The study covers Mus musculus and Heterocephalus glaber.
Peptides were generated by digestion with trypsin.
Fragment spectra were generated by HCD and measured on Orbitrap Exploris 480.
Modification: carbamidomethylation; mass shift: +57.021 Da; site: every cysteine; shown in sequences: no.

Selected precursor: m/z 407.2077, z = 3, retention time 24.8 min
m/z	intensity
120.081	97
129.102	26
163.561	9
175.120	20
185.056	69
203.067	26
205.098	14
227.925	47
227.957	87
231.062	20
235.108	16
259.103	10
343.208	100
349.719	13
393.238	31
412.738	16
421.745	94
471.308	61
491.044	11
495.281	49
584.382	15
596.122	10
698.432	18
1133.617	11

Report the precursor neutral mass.
Result 1218.601 Da; calc: (m/z − 1.00728) × 3.

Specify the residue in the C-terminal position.
Arginine [R].

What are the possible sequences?
DDFGSNLKPAR [high]

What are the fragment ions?
343.208: y(3) | 120.081: immonium F | 421.745: y(8)++ | 471.308: y(4) | 495.281: y(9)++ | 393.238: y(7)++ | 203.067: a(2) | 175.120: y(1) | 231.062: b(2) | 698.432: y(6) | 412.738: y(8)-H2O++ | 584.382: y(5) | 205.098: int. FG | 349.719: y(6)++ | 259.103: int. GSN

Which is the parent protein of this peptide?
Bifunctional epoxide hydrolase 2 (Ephx2, P34914, Mus musculus), residues 184 to 194; number of other genes with the same peptide: 2.

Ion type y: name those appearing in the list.
y1, y3, y4, y5, y6, y7, y8 and y9.